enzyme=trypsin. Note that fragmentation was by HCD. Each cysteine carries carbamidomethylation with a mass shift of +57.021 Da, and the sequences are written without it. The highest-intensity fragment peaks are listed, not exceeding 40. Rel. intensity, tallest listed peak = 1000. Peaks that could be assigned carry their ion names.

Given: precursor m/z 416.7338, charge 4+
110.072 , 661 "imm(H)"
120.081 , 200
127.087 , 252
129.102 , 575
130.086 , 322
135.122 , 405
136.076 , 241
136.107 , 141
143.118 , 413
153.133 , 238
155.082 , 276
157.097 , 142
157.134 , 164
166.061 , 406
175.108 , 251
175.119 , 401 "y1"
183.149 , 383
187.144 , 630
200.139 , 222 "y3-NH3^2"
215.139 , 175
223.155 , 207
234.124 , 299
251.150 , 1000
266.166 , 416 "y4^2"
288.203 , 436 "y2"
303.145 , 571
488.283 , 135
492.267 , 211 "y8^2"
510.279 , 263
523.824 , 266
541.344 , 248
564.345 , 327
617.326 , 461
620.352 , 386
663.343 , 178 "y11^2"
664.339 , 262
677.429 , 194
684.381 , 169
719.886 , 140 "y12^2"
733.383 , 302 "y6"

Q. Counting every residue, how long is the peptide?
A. Number of residues: 14.

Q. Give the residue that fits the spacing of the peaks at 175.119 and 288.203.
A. The distance between the peaks is 113.084, which fits the residue mass of leucine or isoleucine (L/I), 113.084.

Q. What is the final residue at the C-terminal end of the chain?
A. Arginine, i.e. R.

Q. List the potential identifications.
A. KPLNIDHLSDDKLR - confident

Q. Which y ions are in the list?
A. y1, y2, y4, y6, y8, y11 and y12.

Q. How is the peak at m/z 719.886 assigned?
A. The annotation at m/z 719.886 is y12^2, which stands for the last 12 residues (LNIDHLSDDKLR), charge 2+.

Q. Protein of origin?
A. Troponin T, fast skeletal muscle (Tnnt3, Q9QZ47), residues 198 to 211.